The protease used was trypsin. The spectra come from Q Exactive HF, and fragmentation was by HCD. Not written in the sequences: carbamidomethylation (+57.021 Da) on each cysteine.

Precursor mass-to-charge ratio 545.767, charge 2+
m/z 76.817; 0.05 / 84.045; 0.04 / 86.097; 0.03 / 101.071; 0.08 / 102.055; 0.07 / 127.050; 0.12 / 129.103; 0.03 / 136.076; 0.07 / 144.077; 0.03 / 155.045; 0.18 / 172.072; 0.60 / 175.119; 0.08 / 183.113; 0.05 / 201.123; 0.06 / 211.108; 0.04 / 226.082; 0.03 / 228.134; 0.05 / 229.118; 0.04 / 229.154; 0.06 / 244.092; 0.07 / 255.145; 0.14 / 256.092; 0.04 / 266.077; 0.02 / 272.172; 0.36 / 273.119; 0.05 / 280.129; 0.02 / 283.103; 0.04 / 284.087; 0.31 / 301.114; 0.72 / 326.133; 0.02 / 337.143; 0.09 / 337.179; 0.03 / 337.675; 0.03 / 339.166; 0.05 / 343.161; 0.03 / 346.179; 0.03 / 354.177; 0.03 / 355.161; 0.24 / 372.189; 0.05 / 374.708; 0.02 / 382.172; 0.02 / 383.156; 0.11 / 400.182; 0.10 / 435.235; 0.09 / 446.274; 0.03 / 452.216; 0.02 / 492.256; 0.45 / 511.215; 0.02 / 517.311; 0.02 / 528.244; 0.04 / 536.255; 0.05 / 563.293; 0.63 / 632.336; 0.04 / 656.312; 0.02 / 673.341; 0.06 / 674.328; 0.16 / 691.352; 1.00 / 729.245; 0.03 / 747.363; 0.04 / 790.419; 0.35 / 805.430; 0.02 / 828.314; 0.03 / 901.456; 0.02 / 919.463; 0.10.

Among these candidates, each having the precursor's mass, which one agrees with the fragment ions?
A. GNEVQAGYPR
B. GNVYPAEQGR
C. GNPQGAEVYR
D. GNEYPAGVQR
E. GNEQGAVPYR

A: GNEVQAGYPR.

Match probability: 0.99
Fragment ions: y6+ 691.352, b3+ 301.114, y5+ 563.293, b2+ 172.072, y4+ 492.256, y2+ 272.172, y7+ 790.419, b3-NH3+ 284.087, b2-NH3+ 155.045, y6-NH3+ 674.328, y2-NH3+ 255.145, b4-NH3+ 383.156, b4+ 400.182, y8+ 919.463, y3+ 435.235, y1+ 175.119, immonium Q 101.071, int. NE 244.092, immonium E 102.055, immonium Y 136.076, int. EV-CO 201.123, a4+ 372.189, a3+ 273.119, int. VQ 228.134, int. EV 229.118, int. EV-H2O 211.108, immonium E-H2O 84.045, b3-H2O+ 283.103, b5+ 528.244, a2+ 144.077, int. NE-H2O 226.082, y6++ 346.179, int. NEV 343.161, b5-NH3+ 511.215, b4-H2O+ 382.172, y8-H2O+ 901.456